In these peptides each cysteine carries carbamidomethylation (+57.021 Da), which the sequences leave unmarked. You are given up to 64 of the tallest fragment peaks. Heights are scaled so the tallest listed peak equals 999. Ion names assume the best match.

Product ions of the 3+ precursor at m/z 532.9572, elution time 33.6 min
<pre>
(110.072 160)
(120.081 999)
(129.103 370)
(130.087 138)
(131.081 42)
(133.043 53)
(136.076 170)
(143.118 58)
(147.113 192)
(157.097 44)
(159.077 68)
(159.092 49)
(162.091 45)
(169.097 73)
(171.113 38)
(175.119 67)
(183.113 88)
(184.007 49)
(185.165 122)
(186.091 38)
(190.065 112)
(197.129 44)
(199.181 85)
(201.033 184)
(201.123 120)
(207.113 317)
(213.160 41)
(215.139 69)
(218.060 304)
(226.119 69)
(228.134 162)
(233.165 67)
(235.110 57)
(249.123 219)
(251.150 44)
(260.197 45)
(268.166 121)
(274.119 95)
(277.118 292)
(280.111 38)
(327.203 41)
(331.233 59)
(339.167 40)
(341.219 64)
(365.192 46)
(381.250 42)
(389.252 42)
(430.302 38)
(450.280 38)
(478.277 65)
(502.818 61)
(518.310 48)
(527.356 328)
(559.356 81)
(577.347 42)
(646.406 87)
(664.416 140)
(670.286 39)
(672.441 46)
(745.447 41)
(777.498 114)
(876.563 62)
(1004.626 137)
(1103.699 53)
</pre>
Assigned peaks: imm F = 120.081, y1-H2O = 129.103, y5 = 527.356, b2 = 218.060, internal FE = 277.118, internal FE-CO = 249.123, y1 = 147.113, internal VGA = 228.134, imm H = 110.072, y6 = 664.416, y1-NH3 = 130.087, y10 = 1004.626, internal VI-CO = 185.165, internal PVA = 268.166, y7 = 777.498, a2 = 190.065, internal GAVI = 341.219, y8 = 876.563, y10++ = 502.818, y3 = 331.233, internal AV-CO = 143.118, imm C(cam) = 133.043, y11 = 1103.699, y2 = 260.197, internal IH = 251.150, internal VG = 157.097, internal PV = 197.129, internal PVAI = 381.250, y7++ = 389.252, internal VGAV = 327.203, internal VI = 213.160, internal AV = 171.113, y4 = 430.302
Sequence: GCFEVGAVIHPVAIK - 0.99
Chemical formula: C73H117N19O19S; Mass error: +0.2 ppm; Intensity explained: 67%; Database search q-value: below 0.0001; Source protein: Glycerol 3 phosphate acyltransferase 3 (EmuJ_000573200, A0A068Y0W2); Location: 337-351; Species: Echinococcus multilocularis; Observed mass: 1595.850 Da

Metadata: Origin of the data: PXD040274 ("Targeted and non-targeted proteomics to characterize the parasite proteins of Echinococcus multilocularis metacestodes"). Organism of origin: Echinococcus multilocularis. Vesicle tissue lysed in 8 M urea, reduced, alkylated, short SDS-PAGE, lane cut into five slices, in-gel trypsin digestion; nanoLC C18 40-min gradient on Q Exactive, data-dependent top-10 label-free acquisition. Recorded for this sample: material: metacestode vesicle tissue; method: nanoLC C18, Q Exactive, data-dependent label-free. The peptides result from digestion with trypsin. Acquired with HCD fragmentation.